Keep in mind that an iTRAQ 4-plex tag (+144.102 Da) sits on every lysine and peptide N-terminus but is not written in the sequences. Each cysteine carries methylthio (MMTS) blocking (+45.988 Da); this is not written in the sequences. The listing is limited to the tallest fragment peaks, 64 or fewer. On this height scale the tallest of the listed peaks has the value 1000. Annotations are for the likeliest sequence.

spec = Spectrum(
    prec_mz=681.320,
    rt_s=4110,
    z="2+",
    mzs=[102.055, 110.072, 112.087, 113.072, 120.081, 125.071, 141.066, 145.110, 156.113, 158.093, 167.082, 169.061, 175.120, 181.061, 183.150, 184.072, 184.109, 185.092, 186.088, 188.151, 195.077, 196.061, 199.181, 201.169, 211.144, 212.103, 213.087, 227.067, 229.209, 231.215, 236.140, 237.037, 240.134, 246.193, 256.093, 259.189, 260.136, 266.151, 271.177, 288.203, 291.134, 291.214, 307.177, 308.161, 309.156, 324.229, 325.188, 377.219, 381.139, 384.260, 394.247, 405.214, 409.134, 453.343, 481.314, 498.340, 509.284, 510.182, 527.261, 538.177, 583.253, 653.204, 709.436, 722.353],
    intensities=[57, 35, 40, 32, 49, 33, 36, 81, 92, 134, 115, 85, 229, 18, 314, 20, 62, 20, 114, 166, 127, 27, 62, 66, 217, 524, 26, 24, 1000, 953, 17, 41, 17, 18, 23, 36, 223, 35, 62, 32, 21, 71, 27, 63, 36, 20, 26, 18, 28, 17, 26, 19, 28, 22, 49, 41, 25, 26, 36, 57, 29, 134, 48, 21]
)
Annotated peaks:
y1 +R 175.12
y2 +I 288.20
y4 +PL 498.34
y6 +PN 709.44
b1 +D 260.14
b2 +C 409.13
b3 +E 538.18
b4 +D 653.20
y1-NH3 158.09
y2-NH3 271.18
y3-NH3 384.26
y4-NH3 481.31
a2 381.14
a3 510.18
immonium E 102.06
immonium R-NH3 112.09
cleaved tag 145.11
Interpretation: DCEDPNPLIR
Certainty: near certain
Formula: C53[13C]3H92N15[15N]O19S2
Monoisotopic mass: 1360.6237 Da
Bonds covered: 7 of 9

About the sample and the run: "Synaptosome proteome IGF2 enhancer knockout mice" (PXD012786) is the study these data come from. The sample is from Mus musculus. Conditions of this sample: strain: 129S1 background; material: striatal synaptosomes; itraq channels: wild type and Igf2 enhancer knockout striatum pools. The sample was digested using trypsin. Instrument | Q Exactive.